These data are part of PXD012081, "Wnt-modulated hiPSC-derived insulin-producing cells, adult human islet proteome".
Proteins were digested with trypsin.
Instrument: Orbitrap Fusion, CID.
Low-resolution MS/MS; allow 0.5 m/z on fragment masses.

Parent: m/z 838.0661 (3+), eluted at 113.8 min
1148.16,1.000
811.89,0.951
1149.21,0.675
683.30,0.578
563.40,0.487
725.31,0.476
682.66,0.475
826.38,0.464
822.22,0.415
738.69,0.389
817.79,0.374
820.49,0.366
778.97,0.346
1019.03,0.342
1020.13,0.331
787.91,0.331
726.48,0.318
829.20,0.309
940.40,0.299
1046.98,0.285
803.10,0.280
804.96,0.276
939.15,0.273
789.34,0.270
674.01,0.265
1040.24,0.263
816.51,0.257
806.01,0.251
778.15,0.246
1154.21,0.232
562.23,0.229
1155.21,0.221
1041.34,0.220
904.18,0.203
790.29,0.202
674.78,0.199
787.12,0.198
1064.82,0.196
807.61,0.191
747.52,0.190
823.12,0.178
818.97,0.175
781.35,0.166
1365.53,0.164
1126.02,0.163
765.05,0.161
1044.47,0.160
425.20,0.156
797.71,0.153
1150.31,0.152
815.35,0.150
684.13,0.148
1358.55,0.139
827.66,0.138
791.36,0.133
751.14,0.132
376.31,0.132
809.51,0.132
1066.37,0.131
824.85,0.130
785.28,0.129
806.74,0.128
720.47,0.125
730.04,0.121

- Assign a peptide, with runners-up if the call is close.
  [TMT6plex]-VSFPEDDEPLNTVDYHYSR (0.99)

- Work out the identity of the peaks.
  425.20 -> y3, 562.23 -> y4, 725.31 -> y5, 939.15 -> y7, 1040.24 -> y8, 1154.21 -> y9, 683.30 -> y11^2, 747.52 -> y12^2, 804.96 -> y13^2, 563.40 -> b3, 789.34 -> b5, 904.18 -> b6, 1148.16 -> b8, 1358.55 -> b10, 787.12 -> b12^2, 1044.47 -> b16^2, 1126.02 -> b17^2, 1041.34 -> y8 13C, 1149.21 -> b8 13C

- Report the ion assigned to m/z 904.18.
  You are looking at b6 at m/z 904.18, which corresponds to the first 6 residues (VSFPED), charge 1+.